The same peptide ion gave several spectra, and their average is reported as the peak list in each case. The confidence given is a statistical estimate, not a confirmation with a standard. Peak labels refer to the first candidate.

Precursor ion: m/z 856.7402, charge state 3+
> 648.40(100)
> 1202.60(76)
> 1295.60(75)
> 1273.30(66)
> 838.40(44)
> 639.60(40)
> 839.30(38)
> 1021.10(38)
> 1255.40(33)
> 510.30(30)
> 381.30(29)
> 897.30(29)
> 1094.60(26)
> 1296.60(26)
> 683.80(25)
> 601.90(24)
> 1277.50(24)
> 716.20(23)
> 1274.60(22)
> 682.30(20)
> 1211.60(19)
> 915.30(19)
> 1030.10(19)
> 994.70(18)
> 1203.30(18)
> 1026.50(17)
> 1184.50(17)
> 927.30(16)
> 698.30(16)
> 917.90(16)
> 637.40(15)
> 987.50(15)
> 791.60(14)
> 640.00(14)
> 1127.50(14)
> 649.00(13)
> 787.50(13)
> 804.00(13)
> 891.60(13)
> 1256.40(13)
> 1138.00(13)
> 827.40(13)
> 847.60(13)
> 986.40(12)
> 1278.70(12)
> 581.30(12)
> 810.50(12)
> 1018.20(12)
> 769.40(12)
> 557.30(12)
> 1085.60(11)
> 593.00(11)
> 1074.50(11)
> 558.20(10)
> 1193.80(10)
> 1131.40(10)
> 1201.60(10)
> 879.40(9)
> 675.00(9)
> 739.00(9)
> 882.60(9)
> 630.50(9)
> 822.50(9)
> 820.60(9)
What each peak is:
381.30  y3
510.30  y4
581.30  y5
682.30  y6
810.50  y7
897.30  y8
1026.50  y9
1127.50  y10
1295.60  y12
648.40  y12 2+
683.80  y13 2+
791.60  y16 2+
891.60  y18 2+
927.30  y19 2+
716.20  b8
787.50  b9
987.50  b11
1074.50  b12
1131.40  b13
1202.60  b14
601.90  b14 2+
637.40  b15 2+
994.70  b22 2+
1030.10  b23 2+
1094.60  b24 2+
1138.00  b25 2+
879.40  y8-H2O
698.30  b8-H2O
769.40  b9-H2O
1021.10  b23-H2O 2+
1085.60  b24-H2O 2+
1211.60  b26 2+ or y25-H2O 2+
1296.60  y12 M+1
What it could be:
#1 AGTTNASIAAESGAAPATESQTAESFK (0.99)
Mods: none
Chemical formula: C106H170N30O44
Explained intensity: 59%
Backbone bonds with an ion: 16 of 26
Taxon: Schizosaccharomyces pombe

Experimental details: The sample originates from Schizosaccharomyces pombe. The fragmentation method was CID. MS2 resolution: low (0.5 m/z tolerance).